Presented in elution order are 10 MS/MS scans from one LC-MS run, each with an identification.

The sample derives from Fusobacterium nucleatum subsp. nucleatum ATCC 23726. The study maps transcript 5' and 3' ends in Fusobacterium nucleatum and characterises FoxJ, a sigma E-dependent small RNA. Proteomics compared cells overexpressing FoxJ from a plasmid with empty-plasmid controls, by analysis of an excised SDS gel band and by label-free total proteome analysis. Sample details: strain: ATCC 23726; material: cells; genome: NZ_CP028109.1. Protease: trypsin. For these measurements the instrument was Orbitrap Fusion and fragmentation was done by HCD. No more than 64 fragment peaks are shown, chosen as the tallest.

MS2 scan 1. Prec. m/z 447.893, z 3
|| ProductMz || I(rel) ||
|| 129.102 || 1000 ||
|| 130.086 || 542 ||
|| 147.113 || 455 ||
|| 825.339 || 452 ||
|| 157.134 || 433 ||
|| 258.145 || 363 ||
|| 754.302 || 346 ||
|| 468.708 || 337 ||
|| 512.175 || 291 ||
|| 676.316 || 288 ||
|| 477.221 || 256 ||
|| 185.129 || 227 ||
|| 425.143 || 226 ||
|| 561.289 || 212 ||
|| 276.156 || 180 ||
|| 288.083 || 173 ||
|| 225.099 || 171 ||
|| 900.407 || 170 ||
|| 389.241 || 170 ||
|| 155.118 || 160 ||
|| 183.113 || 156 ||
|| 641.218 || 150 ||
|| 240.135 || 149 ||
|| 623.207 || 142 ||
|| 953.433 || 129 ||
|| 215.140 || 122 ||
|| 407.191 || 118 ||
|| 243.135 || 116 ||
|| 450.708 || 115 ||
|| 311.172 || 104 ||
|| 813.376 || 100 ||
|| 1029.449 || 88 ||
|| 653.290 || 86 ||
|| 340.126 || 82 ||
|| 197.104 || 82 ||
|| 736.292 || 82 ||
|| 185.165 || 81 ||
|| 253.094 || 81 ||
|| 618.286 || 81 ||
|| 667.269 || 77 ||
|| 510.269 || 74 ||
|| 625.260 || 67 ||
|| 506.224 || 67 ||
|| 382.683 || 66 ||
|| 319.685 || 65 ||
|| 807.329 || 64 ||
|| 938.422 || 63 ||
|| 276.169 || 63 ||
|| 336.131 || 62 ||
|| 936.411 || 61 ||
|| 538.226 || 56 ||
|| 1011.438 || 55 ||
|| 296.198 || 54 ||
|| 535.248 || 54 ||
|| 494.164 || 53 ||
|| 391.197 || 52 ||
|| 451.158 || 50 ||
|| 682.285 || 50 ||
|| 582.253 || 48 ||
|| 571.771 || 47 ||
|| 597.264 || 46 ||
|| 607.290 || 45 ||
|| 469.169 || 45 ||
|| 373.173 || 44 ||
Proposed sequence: KALESHDGDIEK
Confidence in the match: 99%
Not ruled out: none in contention
Fragment assignments:
y1	147.113
y2	276.156
y3	389.241
y5	561.289
y6	676.316
y7	813.376
y7^2	407.191
y8	900.407
y8^2	450.708
y9	1029.449
y10^2	571.771
y11^2	607.290
b7^2	391.197
b9	953.433
b9^2	477.221
y1-H2O	129.102
y1-NH3	130.086
y2-H2O	258.145
y9-H2O	1011.438
y9-H2O^2	506.224
b2-NH3	183.113
b3-NH3	296.198
b7-NH3^2	382.683
b9-NH3	936.411
b9-NH3^2	468.708
internal AL-CO	157.134
internal AL	185.129
internal SH-CO	197.104
internal LE-CO	215.140
internal SH	225.099
internal LE	243.135
internal HD	253.094
internal DGD	288.083
internal SHD	340.126
internal HDGD	425.143
internal ESHD	469.169

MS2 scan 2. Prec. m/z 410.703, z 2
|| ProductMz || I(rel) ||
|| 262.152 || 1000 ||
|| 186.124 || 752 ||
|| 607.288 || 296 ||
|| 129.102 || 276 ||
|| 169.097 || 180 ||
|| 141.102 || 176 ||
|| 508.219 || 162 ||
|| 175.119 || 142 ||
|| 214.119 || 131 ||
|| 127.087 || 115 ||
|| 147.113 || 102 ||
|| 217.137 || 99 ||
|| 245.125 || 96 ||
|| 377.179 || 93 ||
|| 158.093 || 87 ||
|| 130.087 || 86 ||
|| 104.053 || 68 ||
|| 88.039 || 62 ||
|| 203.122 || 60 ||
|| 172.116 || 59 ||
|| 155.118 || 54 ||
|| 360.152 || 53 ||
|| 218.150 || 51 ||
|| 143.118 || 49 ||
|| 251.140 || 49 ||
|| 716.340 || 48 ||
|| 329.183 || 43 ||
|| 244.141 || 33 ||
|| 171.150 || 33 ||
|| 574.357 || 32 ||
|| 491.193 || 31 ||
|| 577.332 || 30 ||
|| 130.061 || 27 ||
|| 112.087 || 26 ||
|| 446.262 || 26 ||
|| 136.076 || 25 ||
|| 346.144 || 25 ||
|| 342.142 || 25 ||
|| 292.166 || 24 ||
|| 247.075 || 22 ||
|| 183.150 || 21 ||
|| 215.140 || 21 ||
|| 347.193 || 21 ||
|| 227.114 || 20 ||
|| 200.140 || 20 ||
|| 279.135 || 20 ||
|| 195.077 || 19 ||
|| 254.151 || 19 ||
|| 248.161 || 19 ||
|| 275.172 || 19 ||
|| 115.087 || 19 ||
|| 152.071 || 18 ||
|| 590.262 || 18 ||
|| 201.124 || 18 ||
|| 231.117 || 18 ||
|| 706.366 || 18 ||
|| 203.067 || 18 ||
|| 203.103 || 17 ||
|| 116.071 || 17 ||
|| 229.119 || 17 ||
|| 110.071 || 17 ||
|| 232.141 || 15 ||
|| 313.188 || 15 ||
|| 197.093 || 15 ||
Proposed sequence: NVVMDSR
Confidence in the match: 99%
Not ruled out: none in contention
Fragment assignments:
y1	175.119
y2	262.152
y3	377.179
y4	508.219
y5	607.288
b2	214.119
b3	313.188
y1-NH3	158.093
y2-H2O	244.141
y2-NH3	245.125
y3-NH3	360.152
y4-NH3	491.193
y5-NH3	590.262
b2-NH3	197.093
a2	186.124
internal DS	203.067
internal VM-CO	203.122
internal VM	231.117
internal MD	247.075
internal VMD	346.144
imm(D)	88.039
imm(M)	104.053
imm(R-NH3)	112.087

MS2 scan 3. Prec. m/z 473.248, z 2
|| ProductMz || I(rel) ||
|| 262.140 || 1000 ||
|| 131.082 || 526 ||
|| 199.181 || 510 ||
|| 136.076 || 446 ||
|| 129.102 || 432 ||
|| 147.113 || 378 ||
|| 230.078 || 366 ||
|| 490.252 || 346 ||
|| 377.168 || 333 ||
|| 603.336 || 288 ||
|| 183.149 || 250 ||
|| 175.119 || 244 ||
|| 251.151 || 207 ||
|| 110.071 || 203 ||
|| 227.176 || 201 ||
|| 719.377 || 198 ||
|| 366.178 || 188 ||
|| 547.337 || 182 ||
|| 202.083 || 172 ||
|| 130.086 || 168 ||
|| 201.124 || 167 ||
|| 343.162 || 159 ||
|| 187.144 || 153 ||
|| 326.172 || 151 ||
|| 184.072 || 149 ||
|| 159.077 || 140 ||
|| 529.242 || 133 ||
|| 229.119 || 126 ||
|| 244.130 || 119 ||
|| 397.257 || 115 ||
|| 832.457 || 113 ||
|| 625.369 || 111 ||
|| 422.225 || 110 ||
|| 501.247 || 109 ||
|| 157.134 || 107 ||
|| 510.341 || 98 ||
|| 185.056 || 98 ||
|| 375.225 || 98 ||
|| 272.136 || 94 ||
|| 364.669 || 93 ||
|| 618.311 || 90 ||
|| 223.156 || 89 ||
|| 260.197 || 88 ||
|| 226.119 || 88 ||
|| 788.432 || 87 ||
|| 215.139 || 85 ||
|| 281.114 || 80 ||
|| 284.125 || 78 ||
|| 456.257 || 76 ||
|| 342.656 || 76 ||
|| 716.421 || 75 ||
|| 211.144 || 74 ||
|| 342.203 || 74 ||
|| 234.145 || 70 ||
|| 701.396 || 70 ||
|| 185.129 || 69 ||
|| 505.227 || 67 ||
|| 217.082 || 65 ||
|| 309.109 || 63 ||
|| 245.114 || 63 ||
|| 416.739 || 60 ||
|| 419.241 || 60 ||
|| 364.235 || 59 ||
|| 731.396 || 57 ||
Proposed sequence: NDIILDDK
Confidence in the match: 99%
Not ruled out: none in contention
Fragment assignments:
y1	147.113
y2	262.140
y3	377.168
y4	490.252
y5	603.336
y6	716.421
b2	230.078
b3	343.162
y1-H2O	129.102
y1-NH3	130.086
y2-H2O	244.130
y2-NH3	245.114
a2	202.083
internal DII	342.203
Likely interfering peptide: SAYDLHLK, charge 2, m/z 473.75; its peaks: b2 159.077, y2 260.197, y3 397.257, y4 510.341, y5 625.369, y6 788.432

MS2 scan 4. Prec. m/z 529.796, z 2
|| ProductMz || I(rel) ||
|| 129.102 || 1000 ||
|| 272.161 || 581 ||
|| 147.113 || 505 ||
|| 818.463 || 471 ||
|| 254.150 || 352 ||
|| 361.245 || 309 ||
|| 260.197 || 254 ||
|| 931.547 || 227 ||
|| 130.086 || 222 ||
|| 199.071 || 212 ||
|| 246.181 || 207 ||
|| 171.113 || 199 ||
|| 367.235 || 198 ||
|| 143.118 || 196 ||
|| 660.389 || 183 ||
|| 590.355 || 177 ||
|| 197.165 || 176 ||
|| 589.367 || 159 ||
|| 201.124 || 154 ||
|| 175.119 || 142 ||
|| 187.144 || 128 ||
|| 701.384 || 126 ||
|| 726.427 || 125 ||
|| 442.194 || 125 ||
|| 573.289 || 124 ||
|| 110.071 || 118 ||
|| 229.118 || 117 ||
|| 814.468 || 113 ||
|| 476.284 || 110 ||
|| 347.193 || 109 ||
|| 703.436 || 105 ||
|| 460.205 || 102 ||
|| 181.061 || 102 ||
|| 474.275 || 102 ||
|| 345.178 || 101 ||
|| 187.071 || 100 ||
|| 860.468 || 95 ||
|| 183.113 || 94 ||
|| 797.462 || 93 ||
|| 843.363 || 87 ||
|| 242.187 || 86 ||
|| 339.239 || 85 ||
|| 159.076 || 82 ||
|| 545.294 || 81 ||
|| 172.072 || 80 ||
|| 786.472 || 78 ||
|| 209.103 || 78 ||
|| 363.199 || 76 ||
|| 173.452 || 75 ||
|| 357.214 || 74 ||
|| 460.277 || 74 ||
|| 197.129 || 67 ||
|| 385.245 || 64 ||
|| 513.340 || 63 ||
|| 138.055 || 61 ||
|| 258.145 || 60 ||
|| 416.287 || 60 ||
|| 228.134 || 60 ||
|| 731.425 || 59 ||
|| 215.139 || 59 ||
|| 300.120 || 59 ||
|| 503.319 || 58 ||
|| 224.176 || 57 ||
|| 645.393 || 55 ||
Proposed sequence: NGNISIIAEK
Confidence in the match: 90%
Not ruled out: none in contention
Fragment assignments:
y1	147.113
y3	347.193
y4	460.277
y6	660.389
b2	172.072
y1-H2O	129.102
y1-NH3	130.086
y2-H2O	258.145
Likely interfering peptide: KIDISSGIVK, charge 2, m/z 530.32; its peaks: b2 242.187, y2 246.181, b3 357.214, y4 416.287, y5 503.319, y6 590.355, b7 701.384, y7 703.436, b8 814.468, y8 818.463, y9 931.547

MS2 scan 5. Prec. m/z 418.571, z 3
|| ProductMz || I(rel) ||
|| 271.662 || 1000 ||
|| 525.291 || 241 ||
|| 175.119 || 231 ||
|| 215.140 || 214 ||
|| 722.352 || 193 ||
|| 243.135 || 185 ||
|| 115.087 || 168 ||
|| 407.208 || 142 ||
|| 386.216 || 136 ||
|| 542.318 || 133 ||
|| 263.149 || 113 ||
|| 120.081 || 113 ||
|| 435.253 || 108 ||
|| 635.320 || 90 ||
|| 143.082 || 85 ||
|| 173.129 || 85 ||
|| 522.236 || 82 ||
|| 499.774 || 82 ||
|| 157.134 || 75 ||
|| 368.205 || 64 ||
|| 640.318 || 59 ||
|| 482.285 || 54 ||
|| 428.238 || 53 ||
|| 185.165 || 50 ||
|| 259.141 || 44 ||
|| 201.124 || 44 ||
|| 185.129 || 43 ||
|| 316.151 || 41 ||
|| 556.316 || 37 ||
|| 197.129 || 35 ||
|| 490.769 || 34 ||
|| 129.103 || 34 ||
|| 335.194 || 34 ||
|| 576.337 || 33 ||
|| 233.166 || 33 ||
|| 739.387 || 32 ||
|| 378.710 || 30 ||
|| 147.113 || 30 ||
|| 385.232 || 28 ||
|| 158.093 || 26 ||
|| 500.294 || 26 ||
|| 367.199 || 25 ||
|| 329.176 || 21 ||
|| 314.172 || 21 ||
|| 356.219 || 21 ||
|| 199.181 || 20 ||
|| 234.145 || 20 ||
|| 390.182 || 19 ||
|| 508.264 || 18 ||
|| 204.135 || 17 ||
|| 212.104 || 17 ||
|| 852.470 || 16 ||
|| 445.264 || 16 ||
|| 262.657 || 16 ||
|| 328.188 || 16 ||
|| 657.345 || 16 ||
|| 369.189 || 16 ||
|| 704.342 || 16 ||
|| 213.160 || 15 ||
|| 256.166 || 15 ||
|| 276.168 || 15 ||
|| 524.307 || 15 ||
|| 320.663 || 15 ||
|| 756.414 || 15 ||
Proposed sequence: AALELVDPNRR
Confidence in the match: 99%
Not ruled out: none in contention
Fragment assignments:
y1	175.119
y3	445.264
y4	542.318
y4^2	271.662
y5	657.345
y5^2	329.176
y6	756.414
y6^2	378.710
y7^2	435.253
y8^2	499.774
y9^2	556.316
b2	143.082
b3	256.166
y1-NH3	158.093
y3-NH3	428.238
y4-H2O	524.307
y4-NH3	525.291
y4-NH3^2	263.149
y5-NH3	640.318
y5-NH3^2	320.663
y6-NH3	739.387
y7-NH3	852.470
y8-H2O^2	490.769
b4-H2O	367.199
a2	115.087
internal AL-CO	157.134
internal AL	185.129
internal LV-CO	185.165
internal PN	212.104
internal LV	213.160
internal LE-CO	215.140
internal LE	243.135
internal ALE	314.172
internal LVD	328.188
internal LEL	356.219
internal PNR	368.205
Likely interfering peptide: ISLDMTR, charge 2, m/z 418.22; its peaks: b2 201.124, y2 276.168, y3 407.208, y4 522.236, y5 635.320, y6 722.352

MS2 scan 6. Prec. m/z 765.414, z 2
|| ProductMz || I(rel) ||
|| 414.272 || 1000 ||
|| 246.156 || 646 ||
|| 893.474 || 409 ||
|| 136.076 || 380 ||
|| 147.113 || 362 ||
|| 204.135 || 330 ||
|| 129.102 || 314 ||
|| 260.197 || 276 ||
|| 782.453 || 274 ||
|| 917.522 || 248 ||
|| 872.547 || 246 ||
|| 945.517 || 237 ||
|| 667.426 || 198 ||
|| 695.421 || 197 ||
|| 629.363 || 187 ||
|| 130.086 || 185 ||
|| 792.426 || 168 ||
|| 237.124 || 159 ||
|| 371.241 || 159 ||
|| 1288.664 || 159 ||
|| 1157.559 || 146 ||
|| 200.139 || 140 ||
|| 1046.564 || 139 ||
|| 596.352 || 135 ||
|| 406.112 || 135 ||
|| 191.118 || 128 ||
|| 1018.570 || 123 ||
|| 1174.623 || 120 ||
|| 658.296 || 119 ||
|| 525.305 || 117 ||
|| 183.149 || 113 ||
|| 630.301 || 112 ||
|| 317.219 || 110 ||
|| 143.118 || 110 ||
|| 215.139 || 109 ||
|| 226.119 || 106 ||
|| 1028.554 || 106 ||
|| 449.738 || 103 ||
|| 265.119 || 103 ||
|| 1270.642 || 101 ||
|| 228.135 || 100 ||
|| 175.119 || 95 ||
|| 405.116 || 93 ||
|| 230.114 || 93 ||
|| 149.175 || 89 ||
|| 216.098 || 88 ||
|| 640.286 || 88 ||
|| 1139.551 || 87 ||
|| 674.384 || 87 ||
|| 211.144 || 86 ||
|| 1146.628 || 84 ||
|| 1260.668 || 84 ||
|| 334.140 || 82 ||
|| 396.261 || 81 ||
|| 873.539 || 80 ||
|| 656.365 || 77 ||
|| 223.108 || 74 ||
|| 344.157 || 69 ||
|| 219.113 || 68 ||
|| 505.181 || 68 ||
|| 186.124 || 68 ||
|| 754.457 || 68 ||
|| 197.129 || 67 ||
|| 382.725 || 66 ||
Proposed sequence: AFGTGSHPTTSLLLK
Confidence in the match: 90%
Not ruled out: none in contention
Fragment assignments:
y1	147.113
y2	260.197
y8	872.547
y13^2	656.365
b2	219.113
b7	658.296
b12	1157.559
b13	1270.642
y1-H2O	129.102
y1-NH3	130.086
b7-H2O	640.286
b12-H2O	1139.551
a2	191.118
a7	630.301

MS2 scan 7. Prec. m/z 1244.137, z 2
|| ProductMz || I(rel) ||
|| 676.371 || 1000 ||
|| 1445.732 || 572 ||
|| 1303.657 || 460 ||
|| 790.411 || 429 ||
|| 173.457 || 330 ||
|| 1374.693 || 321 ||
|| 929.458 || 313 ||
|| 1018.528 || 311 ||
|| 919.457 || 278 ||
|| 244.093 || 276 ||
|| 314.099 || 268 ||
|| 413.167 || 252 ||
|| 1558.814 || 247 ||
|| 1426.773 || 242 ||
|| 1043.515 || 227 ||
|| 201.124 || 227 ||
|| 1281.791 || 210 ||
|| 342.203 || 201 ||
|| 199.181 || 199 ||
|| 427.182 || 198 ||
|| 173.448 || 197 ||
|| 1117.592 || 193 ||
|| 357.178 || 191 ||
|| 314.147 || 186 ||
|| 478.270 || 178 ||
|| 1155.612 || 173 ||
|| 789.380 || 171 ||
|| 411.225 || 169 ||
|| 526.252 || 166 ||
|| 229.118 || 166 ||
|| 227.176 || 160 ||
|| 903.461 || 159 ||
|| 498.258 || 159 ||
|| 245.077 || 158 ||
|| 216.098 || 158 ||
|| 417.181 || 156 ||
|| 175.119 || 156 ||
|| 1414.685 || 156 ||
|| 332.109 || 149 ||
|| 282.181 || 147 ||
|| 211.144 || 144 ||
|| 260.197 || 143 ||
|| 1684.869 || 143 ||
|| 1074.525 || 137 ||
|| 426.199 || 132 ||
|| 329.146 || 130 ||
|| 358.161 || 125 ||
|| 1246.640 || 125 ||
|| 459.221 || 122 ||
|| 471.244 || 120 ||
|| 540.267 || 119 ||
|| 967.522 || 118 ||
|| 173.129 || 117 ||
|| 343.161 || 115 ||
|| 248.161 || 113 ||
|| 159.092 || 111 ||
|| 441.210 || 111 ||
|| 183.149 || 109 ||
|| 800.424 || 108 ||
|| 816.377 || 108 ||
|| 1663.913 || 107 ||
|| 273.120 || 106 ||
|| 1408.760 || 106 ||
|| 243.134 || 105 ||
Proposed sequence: ILDESVSNAIAAGEVVENPTSMIK
Confidence in the match: 99%
Not ruled out: none in contention
Fragment assignments:
y2	260.197
y4	478.270
y6	676.371
y7	790.411
y8	919.457
y9	1018.528
y10	1117.592
y11	1246.640
y12	1303.657
y13	1374.693
y14	1445.732
y15	1558.814
b2	227.176
b3	342.203
b4	471.244
b9	929.458
b5-H2O	540.267
a2	199.181
internal LD-CO	201.124
internal EN-CO	216.098
internal LD	229.118
internal EN	244.093
internal DE	245.077
internal SNA	273.120
internal DES-H2O	314.099
internal AAGE	329.146
internal DES	332.109
internal VEN	343.161
internal AGEV	357.178
internal LDE	358.161
internal PTSM	417.181

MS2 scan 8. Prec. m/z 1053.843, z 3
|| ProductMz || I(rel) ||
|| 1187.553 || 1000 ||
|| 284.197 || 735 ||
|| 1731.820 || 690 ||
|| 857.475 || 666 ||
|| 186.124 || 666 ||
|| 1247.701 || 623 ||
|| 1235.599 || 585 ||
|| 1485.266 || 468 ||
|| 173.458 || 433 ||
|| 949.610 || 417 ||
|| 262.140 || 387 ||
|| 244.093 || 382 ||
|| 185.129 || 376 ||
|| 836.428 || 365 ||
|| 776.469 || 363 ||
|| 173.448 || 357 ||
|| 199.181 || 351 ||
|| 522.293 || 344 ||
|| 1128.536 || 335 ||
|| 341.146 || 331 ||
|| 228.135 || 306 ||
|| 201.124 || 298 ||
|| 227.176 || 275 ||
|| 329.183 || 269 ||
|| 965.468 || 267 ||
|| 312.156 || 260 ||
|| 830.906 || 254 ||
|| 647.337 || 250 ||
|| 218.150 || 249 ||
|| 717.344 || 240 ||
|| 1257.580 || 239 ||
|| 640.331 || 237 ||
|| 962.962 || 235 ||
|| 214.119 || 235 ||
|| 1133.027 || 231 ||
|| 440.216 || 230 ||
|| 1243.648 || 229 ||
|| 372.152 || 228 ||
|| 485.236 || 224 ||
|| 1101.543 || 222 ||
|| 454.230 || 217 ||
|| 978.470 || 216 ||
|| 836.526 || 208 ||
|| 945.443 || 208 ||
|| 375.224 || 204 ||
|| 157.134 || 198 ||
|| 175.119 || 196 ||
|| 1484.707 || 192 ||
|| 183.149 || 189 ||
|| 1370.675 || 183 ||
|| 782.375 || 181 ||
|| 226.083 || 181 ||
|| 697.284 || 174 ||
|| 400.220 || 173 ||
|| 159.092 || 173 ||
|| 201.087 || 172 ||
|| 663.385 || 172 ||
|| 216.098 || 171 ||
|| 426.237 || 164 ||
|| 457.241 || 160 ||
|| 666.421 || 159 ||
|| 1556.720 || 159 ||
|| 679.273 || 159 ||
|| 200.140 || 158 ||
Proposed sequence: NVQDAHEGIRPTDINYTPENIMEFLDK
Confidence in the match: 90%
Not ruled out: none in contention
Fragment assignments:
y2	262.140
y3	375.224
y4	522.293
y6	782.375
y10	1235.599
b2	214.119
b13^2	717.344
b15^2	830.906
b17^2	962.962
b20^2	1133.027
a2	186.124

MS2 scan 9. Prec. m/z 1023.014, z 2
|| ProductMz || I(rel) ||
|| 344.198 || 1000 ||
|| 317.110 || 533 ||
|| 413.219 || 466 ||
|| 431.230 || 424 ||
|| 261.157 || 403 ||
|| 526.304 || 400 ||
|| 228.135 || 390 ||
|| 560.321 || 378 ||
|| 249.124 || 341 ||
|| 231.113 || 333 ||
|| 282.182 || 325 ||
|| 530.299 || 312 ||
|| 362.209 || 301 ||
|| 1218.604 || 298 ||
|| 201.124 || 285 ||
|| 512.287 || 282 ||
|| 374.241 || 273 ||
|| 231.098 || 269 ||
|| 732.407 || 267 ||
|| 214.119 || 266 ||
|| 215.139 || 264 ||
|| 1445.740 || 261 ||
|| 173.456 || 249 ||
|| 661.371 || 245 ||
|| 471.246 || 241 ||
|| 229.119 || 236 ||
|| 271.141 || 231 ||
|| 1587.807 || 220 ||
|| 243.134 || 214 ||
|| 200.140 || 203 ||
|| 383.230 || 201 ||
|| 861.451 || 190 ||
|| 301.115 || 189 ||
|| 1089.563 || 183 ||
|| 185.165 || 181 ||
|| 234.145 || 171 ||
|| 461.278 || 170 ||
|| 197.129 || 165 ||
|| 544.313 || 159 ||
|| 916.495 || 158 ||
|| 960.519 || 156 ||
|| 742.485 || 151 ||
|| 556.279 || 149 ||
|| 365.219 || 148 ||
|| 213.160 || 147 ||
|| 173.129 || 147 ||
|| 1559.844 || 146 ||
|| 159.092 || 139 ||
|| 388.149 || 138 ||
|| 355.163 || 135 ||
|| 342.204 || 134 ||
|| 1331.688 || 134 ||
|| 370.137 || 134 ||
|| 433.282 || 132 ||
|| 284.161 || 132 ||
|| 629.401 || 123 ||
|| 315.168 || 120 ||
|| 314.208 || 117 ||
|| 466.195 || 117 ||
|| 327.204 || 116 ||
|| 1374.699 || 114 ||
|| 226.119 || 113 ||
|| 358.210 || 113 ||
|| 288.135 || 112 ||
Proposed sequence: VNGESINLEEVEATWLNK
Confidence in the match: 99%
Not ruled out: none in contention
Fragment assignments:
y2	261.157
y3	374.241
y4	560.321
y5	661.371
y6	732.407
y7	861.451
y8	960.519
y9	1089.563
y10	1218.604
y11	1331.688
y12	1445.740
b2	214.119
b3	271.141
internal NGE	301.115
internal SIN	315.168
internal NGES	388.149
internal LEEV	471.246
imm(W)	159.092

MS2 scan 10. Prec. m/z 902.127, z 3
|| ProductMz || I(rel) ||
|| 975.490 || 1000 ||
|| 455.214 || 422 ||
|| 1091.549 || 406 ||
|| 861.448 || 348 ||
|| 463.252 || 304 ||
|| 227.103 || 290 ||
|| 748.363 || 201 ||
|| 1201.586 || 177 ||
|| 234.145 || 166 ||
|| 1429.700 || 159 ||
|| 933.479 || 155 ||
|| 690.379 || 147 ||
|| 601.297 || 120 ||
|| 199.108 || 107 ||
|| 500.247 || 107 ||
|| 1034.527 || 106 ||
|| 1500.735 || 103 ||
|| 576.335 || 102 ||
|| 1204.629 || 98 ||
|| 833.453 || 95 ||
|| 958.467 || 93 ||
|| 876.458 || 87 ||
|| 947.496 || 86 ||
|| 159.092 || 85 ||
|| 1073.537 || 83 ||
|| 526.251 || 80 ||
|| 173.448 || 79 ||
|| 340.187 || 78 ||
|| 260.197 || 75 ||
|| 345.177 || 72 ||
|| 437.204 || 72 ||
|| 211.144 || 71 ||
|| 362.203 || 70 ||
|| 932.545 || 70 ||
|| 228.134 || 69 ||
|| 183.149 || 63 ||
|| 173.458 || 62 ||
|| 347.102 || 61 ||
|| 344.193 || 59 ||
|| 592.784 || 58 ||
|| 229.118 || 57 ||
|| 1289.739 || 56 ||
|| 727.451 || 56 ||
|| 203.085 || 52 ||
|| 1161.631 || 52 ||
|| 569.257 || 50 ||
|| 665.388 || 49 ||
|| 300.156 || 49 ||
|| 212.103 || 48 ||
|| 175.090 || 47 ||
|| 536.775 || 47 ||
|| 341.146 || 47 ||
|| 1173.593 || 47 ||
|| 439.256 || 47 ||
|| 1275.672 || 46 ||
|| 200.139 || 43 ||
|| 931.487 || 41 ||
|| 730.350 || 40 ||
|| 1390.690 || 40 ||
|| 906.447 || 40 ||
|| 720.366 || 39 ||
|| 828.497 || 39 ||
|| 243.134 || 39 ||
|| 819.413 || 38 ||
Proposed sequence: DRIDTFLNPELDALGTGWNITQSK
Confidence in the match: 99%
Not ruled out: none in contention
Fragment assignments:
y2	234.145
y3	362.203
y4	463.252
y5	576.335
y6	690.379
y7	876.458
y8	933.479
y9	1034.527
y10	1091.549
y11	1204.629
y12	1275.672
y13	1390.690
b4	500.247
b5	601.297
b6	748.363
b7	861.448
b8	975.490
b9^2	536.775
b10	1201.586
b12	1429.700
b13	1500.735
y3-H2O	344.193
y3-NH3	345.177
y10-H2O	1073.537
b6-H2O	730.350
b8-NH3	958.467
b10-NH3^2	592.784
b17-NH3^2	906.447
a6	720.366
a7	833.453
a8	947.496
a10	1173.593
internal PE-CO	199.108
internal LN-CO	200.139
internal NP	212.103
internal PE	227.103
internal LN	228.134
internal ID	229.118
internal EL	243.134
internal LDA	300.156
internal PEL	340.187
internal NPE	341.146
internal PELD	455.214
internal PELDA	526.251
imm(W)	159.092